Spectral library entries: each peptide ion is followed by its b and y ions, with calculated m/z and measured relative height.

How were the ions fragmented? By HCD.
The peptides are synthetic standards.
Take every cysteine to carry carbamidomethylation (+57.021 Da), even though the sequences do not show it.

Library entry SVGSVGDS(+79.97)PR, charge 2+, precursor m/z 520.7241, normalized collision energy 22
187.108 <39> (b2)
244.129 <7> (b3)
272.172 <9> (y2)
331.161 <9> (b4)
355.647 <3> (y6++)
427.674 <11> (y8++)
430.230 <6> (b5)
439.170 <3> (y3)
477.208 <4> (y9++)
554.197 <4> (y4)
611.219 <45> (y5)
710.287 <20> (y6)
797.319 <8> (y7)
854.340 <100> (y8)

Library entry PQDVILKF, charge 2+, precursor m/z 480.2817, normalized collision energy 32
166.086 <32> (y1)
226.119 <41> (b2)
294.181 <52> (y2)
341.146 <72> (b3)
407.265 <20> (y3)
440.214 <100> (b4)
520.349 <4> (y4)
553.298 <57> (b5)
619.418 <5> (y5)
666.382 <15> (b6)
734.445 <12> (y6)
862.503 <11> (y7)

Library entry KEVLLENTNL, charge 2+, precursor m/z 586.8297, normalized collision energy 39
132.102 <32> (y1)
246.145 <31> (y2)
258.145 <48> (b2)
347.193 <6> (y3)
356.716 <2> (b6++)
357.213 <65> (b3)
461.235 <1> (y4)
464.261 <5> (b8++)
470.297 <100> (b4)
583.381 <88> (b5)
712.424 <57> (b6)
826.467 <22> (b7)
927.515 <7> (b8)
1041.557 <3> (b9)

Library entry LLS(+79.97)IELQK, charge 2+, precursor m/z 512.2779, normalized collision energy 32
147.113 <72> (y1)
227.175 <63> (b2)
275.171 <37> (y2)
388.255 <45> (y3)
394.174 <13> (b3)
455.736 <12> (y7++)
517.298 <56> (y4)
630.382 <48> (y5)
797.380 <100> (y6)

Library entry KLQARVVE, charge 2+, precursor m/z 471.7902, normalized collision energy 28
148.060 <7> (y1)
242.186 <10> (b2)
247.129 <5> (y2)
299.195 <4> (b5++)
348.729 <7> (b6++)
370.245 <4> (b3)
398.264 <24> (b7++)
502.298 <4> (y4)
573.336 <26> (y5)
597.383 <5> (b5)
696.452 <4> (b6)
701.394 <97> (y6)
795.520 <5> (b7)
814.478 <100> (y7)

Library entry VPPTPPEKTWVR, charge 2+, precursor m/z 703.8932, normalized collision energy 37
175.119 <19> (y1)
197.128 <27> (b2)
395.229 <3> (b4)
458.256 <20> (y7++)
506.782 <88> (y8++)
557.306 <8> (y9++)
561.314 <15> (y4)
605.833 <8> (y10++)
654.359 <97> (y11++)
689.409 <12> (y5)
818.452 <7> (y6)
915.505 <32> (y7)
1012.557 <82> (y8)
1113.605 <17> (y9)
1210.658 <100> (y10)